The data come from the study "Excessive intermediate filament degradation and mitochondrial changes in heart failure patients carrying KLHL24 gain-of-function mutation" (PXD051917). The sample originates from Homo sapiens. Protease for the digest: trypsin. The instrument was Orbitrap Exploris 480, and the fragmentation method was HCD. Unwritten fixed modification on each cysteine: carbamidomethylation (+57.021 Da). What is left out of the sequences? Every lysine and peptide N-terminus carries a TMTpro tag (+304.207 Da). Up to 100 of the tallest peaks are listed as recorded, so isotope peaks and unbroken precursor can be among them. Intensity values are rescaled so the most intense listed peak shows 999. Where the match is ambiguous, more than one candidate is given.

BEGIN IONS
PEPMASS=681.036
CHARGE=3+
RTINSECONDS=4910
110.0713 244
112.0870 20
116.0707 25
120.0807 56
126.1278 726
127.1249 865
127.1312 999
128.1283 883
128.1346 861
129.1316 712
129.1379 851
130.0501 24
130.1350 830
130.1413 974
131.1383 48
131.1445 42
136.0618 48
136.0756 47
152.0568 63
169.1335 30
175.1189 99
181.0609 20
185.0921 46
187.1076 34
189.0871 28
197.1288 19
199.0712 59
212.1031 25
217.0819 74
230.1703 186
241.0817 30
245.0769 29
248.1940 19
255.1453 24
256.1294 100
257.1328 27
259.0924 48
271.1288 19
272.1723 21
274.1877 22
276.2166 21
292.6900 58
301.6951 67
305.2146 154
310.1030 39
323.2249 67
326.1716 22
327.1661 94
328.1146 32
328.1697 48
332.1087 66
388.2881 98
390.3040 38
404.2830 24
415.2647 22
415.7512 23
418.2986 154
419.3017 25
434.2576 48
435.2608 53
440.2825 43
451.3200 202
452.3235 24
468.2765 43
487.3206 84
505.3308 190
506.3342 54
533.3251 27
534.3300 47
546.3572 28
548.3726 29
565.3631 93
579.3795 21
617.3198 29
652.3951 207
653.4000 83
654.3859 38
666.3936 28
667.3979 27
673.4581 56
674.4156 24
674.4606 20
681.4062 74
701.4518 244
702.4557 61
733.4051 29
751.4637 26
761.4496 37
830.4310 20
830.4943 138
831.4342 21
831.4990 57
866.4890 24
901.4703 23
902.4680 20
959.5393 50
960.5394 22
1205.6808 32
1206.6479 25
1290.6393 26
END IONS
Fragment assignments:
m/z 451.3200: y1
m/z 565.3631: y2
m/z 652.3951: y3
m/z 751.4637: y4
m/z 866.4890: y5
m/z 418.2986: b1
m/z 505.3308: b2
m/z 701.4518: b4
m/z 830.4943: b5
m/z 959.5393: b6
m/z 1290.6393: b9
m/z 487.3206: b2-H2O
m/z 390.3040: a1
m/z 673.4581: a4
m/z 326.1716: int PVE
m/z 332.1087: int SED
m/z 305.2146: intact tag
m/z 126.1278: reporter ion
m/z 127.1249: reporter ion
m/z 127.1312: reporter ion
m/z 128.1283: reporter ion
m/z 128.1346: reporter ion
m/z 129.1316: reporter ion
m/z 129.1379: reporter ion
m/z 130.1350: reporter ion
m/z 130.1413: reporter ion
m/z 131.1383: reporter ion
m/z 131.1445: reporter ion
m/z 419.3017: b1 M+1
m/z 452.3235: y1 M+1
m/z 506.3342: b2 M+1
m/z 653.4000: y3 M+1
m/z 674.4606: a4 M+1
m/z 702.4557: b4 M+1
m/z 831.4990: b5 M+1
m/z 960.5394: b6 M+1
First choice: ISPVEESEDVSNK 0.99
Mods: only the fixed ones; Chemical formula: C75[13C]14H147N17[15N]4O32; Calculated monoisotopic mass: 2040.0872 Da; Cleavages seen: 10 of 12; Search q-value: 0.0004; Protein: Syndecan-4 (SDC4, P31431); Protein's organism: Homo sapiens; Precursor neutral mass: 2040.086 Da